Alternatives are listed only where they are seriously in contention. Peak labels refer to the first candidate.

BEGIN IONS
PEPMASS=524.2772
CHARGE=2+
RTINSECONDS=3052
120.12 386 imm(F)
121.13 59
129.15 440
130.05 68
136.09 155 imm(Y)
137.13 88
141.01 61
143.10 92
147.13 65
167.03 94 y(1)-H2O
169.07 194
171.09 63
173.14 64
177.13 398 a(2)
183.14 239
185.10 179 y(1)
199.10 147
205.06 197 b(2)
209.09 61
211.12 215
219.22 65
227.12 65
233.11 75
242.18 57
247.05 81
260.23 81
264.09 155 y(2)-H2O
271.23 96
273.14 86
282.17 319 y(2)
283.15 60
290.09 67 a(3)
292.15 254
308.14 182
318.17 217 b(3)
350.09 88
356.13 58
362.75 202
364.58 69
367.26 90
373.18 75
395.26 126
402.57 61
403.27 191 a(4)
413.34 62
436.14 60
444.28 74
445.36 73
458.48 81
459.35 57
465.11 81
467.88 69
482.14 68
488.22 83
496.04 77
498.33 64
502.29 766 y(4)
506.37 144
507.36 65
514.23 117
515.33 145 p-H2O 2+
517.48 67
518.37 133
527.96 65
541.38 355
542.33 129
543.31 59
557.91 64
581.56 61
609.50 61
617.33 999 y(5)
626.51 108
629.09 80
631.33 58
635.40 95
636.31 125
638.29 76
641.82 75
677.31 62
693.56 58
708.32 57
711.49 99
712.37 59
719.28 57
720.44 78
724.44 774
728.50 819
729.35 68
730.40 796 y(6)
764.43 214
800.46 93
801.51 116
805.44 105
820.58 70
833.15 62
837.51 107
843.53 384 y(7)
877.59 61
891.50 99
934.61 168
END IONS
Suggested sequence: GFLIDGYPR[Label:13C(6)15N(4)] (secure)
PTMs: a heavy SILAC label on R9; Chemical formula: C43[13C]6H72N8[15N]4O13; Calculated mass: 1046.5424 Da; Error: -2.5 ppm; Explained intensity: 36%; Bond coverage: 6 of 8; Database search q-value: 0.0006; Precursor neutral mass: 1046.540 Da; Order taken from the database: G1-F2, G6-Y7

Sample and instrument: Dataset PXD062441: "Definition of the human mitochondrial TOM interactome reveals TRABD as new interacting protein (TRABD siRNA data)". The sample comes from Homo sapiens. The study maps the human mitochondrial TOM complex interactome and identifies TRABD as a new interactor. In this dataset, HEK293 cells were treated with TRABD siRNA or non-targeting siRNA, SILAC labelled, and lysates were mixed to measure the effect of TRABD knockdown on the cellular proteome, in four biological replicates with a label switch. The sample: strain: HEK293 Flp-In T-REx; material: whole cell lysate; medium: SILAC DMEM high glucose with 10% dialyzed FBS; time: 72 h after siRNA transfection; silac mix: TRABD siRNA versus non-targeting siRNA. The digest was prepared with trypsin. Note that the data were acquired on Orbitrap Ascend with HCD fragmentation. MS2 resolution: low (0.5 m/z tolerance).